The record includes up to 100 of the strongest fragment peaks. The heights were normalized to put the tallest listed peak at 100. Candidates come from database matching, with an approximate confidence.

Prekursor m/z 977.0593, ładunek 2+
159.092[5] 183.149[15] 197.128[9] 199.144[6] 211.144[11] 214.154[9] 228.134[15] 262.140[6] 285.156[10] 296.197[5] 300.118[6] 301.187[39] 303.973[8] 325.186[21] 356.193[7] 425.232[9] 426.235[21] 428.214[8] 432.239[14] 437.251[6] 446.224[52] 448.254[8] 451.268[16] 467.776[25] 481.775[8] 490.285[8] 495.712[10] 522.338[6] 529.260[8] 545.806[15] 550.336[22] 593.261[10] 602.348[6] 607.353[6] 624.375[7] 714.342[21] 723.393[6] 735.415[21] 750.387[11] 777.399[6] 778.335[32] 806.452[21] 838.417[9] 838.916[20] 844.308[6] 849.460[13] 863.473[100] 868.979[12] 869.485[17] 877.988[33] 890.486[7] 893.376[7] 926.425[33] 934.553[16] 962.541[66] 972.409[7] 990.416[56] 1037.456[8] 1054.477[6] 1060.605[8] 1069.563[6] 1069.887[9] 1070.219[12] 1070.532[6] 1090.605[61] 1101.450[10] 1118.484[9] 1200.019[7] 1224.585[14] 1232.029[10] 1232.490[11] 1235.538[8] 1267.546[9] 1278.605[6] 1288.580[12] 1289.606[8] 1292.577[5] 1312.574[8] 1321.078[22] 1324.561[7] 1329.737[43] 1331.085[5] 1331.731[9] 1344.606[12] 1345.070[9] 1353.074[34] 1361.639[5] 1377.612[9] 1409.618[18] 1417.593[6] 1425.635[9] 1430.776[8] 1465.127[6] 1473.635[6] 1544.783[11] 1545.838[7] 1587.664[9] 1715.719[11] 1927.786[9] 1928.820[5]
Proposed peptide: VVPINTPTAAVDLTLFPGK (0.90)
Formula: C91H149N21O26
Precursor error: +3.0 ppm
Precursor neutral mass: 1952.104 Da
Stretches of unproven order: I4-N5, P7-A9, A10-V11, D12-L15, P17-K19
Peak assignments:
* 199.144 = b2
* 296.197 = b3
* 301.187 = y3
* 448.254 = y4
* 607.353 = b6-17
* 624.375 = b6
* 868.979 = y17-18^2+
* 869.485 = y17-17^2+
* 877.988 = y17^2+
* 890.486 = y8
* 1060.605 = y10
* 1329.737 = y13
* 1430.776 = y14

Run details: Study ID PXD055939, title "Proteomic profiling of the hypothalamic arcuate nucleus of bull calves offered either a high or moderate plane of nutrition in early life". Sample species: Bos taurus. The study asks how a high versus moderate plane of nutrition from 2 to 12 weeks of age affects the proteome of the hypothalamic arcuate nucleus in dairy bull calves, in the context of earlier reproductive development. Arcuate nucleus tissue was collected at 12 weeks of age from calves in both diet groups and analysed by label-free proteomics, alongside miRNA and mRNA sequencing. Conditions of this sample: material: hypothalamic arcuate nucleus. Digestion: trypsin. The mass spectrometer used was Q Exactive HF, with HCD as the fragmentation method.